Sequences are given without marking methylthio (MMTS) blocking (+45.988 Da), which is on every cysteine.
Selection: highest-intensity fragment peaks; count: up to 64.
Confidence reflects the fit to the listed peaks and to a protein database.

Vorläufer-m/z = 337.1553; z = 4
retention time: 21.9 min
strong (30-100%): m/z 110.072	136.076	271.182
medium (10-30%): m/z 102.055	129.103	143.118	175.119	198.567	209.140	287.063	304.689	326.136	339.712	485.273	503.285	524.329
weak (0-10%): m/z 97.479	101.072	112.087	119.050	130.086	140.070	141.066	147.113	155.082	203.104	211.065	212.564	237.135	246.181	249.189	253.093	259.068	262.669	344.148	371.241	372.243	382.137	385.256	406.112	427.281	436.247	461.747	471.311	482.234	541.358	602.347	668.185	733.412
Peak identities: y1 +R = 175.119 | y4 +PIR = 541.358 | y4²⁺ = 271.182 | y5²⁺ +H = 339.712 | y7²⁺ +ED = 461.747 | b2 +HC = 287.063 | b3²⁺ +H = 212.564 | y3-NH3 = 427.281 | y4-NH3 = 524.329 | y4-NH3²⁺ = 262.669 | b3-H2O = 406.112 | a2 = 259.068 | internal-DH = 253.093 | internal-HED = 382.137 | Imm-E = 102.055 | Imm-H = 110.072 | Imm-R-NH3 = 112.087
Leading candidate: HCHEDHPIRR
ID confidence: confident
Calculated monoisotopic mass: 1344.5928 Da
Backbone bonds with an ion: 5 of 9
Protein match: Glycerol-3-phosphate dehydrogenase [NAD(+)] 2, mitochondrial (GPD2, P41911)
Position in protein: 60-69
Organism: Saccharomyces cerevisiae
Order not shown by the fragments: H1-C2, E4-D5, P7-R9

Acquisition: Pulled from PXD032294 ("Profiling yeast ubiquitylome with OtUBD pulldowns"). The specimen is from Saccharomyces cerevisiae. The study tests an affinity resin built from a high-affinity ubiquitin-binding domain (OtUBD) for enriching ubiquitylated proteins from budding yeast lysates. One experiment compares OtUBD resin with a control resin under native and denaturing lysis. A second compares OtUBD-enriched ubiquitylomes of wild-type yeast with E3 ligase deletion strains (bre1Δ, pib1Δ) by label-free quantitation. The sample: material: whole cell lysate, affinity pulldown eluate; medium: YPD; time: mid-exponential phase. The enzyme used for digestion was trypsin. The data come from Q Exactive.